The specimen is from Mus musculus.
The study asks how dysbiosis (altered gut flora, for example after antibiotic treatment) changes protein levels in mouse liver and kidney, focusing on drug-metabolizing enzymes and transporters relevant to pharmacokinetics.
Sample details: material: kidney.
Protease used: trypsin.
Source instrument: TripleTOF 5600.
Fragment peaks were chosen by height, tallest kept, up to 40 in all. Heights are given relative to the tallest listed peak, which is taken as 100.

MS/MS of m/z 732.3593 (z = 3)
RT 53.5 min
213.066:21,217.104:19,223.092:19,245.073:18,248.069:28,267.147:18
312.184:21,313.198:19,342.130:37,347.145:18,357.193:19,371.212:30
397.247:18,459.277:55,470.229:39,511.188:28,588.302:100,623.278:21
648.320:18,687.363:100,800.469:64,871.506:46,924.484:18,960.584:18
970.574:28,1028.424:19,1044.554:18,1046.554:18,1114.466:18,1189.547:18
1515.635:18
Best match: SC(+57.02)VYISSSPDEVALVEGVQR
Estimated confidence: high
Molecular formula: C93H151N25O34S
Precursor mass error: -0.7 ppm
Intensity explained: 43%
Cleavages seen: 8 of 19
Precursor neutral mass: 2194.056 Da
Residues the ladder does not order: S1-C2, Y4-I5, S6-E11, L14-V15, G17-R20
Peak assignments:
m/z 459.277: y4
m/z 588.302: y5
m/z 800.469: y7
m/z 871.506: y8
m/z 970.574: y9
m/z 248.069: b2
m/z 347.145: b3
m/z 623.278: b5
m/z 342.130: PDE internal